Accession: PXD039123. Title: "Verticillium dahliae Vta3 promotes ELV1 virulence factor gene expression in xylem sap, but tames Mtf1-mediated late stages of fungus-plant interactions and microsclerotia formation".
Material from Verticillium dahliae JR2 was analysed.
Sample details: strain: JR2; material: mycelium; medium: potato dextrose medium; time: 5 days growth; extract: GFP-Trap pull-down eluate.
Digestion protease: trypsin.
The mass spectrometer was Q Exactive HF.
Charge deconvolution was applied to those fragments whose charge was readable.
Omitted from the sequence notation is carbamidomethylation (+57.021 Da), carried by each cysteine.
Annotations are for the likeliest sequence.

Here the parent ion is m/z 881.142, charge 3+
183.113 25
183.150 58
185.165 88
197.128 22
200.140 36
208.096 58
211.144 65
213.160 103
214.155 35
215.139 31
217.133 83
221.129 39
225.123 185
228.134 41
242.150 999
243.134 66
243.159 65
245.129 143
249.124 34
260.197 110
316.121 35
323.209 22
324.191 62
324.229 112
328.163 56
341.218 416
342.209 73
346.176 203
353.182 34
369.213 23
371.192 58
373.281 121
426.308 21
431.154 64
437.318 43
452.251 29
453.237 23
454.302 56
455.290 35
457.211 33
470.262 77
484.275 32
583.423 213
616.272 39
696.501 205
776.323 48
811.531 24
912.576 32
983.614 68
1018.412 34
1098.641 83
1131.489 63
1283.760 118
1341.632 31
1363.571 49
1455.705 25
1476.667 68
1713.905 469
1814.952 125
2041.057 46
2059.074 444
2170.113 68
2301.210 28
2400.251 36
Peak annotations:
183.150  internal-LP-CO
185.165  internal-VL-CO
200.140  internal-QV-CO
211.144  internal-LP
213.160  internal-VL
214.155  a2
215.139  internal-LE-CO
217.133  internal-PF-CO
221.129  internal-FT-CO
225.123  b2-NH3
228.134  internal-QV
242.150  b2
243.134  internal-LE
245.129  internal-PF
249.124  internal-FT
260.197  y2
323.209  b3-H2O
324.191  b3-NH3
324.229  internal-LPI
328.163  internal-PFT-H2O
341.218  b3
346.176  internal-PFT
373.281  y3
426.308  a4
431.154  internal-PW[+31.9898]D
454.302  b4
470.262  internal-QVLE
583.423  y5
616.272  internal-PW[+31.9898]DGK
696.501  y6
776.323  internal-PFTPW[+31.9898]D
811.531  y7
912.576  y8
983.614  y9
1098.641  y10
1283.760  y12
1341.632  b11-NH3
1713.905  y15
1814.952  y16
2041.057  y18-H2O
2059.074  y18
2170.113  y19-H2O
2301.210  y20
2400.251  y21
Proposed peptide: LQVLEPFTPW[+31.9898]DGKDATDLPILIK, 0.85 / something unlisted, 0.15
Mods: dioxidation on W10 | Formula: C123H193N27O37 | Bond coverage: 15 of 22 | Observed mass: 2640.404 Da | Order taken from the database: L1-Q2, P6-F7, P9-D11, G12-K13, P19-I20, I22-K23